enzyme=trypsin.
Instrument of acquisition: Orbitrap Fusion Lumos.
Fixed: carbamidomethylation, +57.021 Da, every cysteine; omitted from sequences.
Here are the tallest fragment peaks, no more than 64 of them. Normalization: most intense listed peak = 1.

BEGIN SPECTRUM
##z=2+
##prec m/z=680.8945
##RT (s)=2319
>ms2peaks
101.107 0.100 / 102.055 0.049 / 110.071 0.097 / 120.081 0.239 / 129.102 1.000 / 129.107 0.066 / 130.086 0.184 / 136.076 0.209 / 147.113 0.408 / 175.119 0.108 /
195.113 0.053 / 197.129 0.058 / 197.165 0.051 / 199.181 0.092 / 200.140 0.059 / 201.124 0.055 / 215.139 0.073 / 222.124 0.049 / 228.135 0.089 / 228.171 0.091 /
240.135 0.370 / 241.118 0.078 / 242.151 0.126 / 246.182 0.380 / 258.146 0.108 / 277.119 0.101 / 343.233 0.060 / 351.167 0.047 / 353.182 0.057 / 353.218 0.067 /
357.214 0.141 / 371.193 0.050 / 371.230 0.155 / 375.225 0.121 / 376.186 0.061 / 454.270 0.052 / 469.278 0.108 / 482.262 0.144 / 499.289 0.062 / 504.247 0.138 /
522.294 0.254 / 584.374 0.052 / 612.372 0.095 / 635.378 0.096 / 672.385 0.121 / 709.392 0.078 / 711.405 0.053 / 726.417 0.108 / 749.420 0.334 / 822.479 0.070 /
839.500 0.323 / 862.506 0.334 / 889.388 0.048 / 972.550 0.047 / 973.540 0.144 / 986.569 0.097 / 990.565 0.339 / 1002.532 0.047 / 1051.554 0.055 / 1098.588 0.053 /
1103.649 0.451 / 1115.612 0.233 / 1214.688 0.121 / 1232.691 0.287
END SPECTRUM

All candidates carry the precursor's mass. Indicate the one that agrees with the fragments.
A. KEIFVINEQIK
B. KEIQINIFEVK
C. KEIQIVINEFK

Choose B, KEIQINIFEVK. Matches (b and y ions) = 8 for A, 19 for B and 11 for C.

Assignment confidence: near certain
Identified fragments: 101.107 a1 | 102.055 immonium E | 120.081 immonium F | 129.102 y1-H2O | 130.086 y1-NH3 | 147.113 y1 | 200.140 internal-IN-CO | 228.135 internal-IN | 228.171 y2-H2O | 240.135 b2-H2O | 241.118 b2-NH3 | 242.151 internal-IQ | 246.182 y2 | 258.146 b2 | 277.119 internal-FE | 343.233 a3 | 353.182 internal-EIQ-H2O | 353.218 b3-H2O | 357.214 y3-H2O | 371.193 internal-EIQ | 371.230 b3 | 375.225 y3 | 376.186 internal-FEV | 469.278 internal-IQIN | 482.262 b4-NH3 | 499.289 b4 | 504.247 internal-NIFE | 522.294 y4 | 584.374 a5 | 612.372 b5 | 635.378 y5 | 672.385 precursor-NH3^2 | 709.392 b6-NH3 | 726.417 b6 | 749.420 y6 | 822.479 b7-NH3 | 839.500 b7 | 862.506 y7 | 972.550 y8-H2O | 973.540 y8-NH3 | 986.569 b8 | 990.565 y8 | 1098.588 b9-NH3 | 1103.649 y9 | 1115.612 b9 | 1214.688 b10 | 1232.691 y10